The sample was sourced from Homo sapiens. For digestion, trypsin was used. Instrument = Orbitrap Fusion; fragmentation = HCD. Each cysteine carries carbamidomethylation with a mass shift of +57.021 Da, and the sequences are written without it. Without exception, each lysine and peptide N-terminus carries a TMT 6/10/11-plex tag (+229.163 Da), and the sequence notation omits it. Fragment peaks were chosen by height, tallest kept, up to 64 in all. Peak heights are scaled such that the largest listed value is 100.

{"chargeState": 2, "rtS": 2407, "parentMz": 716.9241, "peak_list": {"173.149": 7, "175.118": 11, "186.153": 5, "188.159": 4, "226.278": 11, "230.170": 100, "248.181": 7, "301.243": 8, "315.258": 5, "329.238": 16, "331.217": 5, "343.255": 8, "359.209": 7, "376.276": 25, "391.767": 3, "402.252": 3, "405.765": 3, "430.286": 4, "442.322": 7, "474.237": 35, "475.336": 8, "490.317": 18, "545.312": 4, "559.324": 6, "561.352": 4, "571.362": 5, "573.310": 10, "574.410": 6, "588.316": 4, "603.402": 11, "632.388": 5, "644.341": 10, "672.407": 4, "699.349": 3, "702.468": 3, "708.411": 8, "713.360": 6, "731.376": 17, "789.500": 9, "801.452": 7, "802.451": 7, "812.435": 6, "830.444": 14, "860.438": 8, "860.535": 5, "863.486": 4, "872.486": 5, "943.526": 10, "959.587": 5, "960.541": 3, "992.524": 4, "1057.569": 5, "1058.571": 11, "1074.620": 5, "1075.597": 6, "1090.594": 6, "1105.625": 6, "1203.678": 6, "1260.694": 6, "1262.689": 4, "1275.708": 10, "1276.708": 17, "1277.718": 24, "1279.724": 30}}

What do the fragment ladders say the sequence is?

For the precursor at m/z 716.9241 in charge state 2+, the neutral mass is 1431.834 Da.

For the y series, read from the C-terminus and start from water plus a proton (19.018):
y1 376.276: +357.258 = K(+229.16)
y2 490.317: +114.041 = N
y3 561.352: +71.035 = A
y4 632.388: +71.036 = A
y? 1090.594: +458.206 = residues not identified by this step
Remainder from the last y ion to MH+: 342.25 = L/I with the terminal +229.16

Beginning at a proton (1.007), read the b ions from the N-terminus:
b1 343.255: +342.248 = L/I with the terminal +229.16
b2 430.286: +87.031 = S
b3 559.324: +129.038 = E
b4 672.407: +113.083 = L/I
b5 801.452: +129.045 = E
b6 872.486: +71.034 = A
b7 943.526: +71.040 = A
b8 1057.569: +114.043 = N
Last b -> MH+ - H2O (whole peptide): 357.26 = K(+229.16)

Calculated mass 1431.834 Da; matched peptide LSELEAANK. The mass differences alone cannot distinguish L from I.

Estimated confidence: 0.99
Interpreted peaks: [(230.17, "tag ion"), (376.28, "y1"), (490.32, "y2"), (943.53, "b7"), (343.26, "b1"), (708.41, "parent-17^2"), (801.45, "b5"), (559.32, "b3"), (1090.59, "y8"), (1057.57, "b8"), (632.39, "y4"), (315.26, "a1"), (872.49, "b6"), (561.35, "y3"), (672.41, "b4"), (430.29, "b2")]